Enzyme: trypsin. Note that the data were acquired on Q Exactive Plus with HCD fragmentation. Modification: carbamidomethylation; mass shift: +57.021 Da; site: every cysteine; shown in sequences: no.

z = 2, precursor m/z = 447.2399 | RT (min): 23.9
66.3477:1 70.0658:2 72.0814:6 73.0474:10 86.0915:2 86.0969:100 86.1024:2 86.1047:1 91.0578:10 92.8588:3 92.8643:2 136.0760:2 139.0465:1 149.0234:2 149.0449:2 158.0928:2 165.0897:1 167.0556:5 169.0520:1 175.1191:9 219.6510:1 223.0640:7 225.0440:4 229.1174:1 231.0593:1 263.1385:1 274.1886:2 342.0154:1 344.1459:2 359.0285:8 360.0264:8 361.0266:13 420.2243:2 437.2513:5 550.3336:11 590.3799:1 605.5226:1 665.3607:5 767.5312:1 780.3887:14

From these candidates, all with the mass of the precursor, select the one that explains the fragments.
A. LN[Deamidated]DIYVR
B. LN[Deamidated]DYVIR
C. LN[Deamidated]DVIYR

A = LN[Deamidated]DIYVR.

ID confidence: high, 99%
Interpreted peaks:
72.0814,imm V
86.0969,imm L/I
136.0760,imm Y
158.0928,y1-NH3
175.1191,y1
229.1174,b2
231.0593,N[Deamidated]D internal
263.1385,YV internal
274.1886,y2
344.1459,b3
420.2243,y3-NH3
437.2513,y3
550.3336,y4
665.3607,y5
780.3887,y6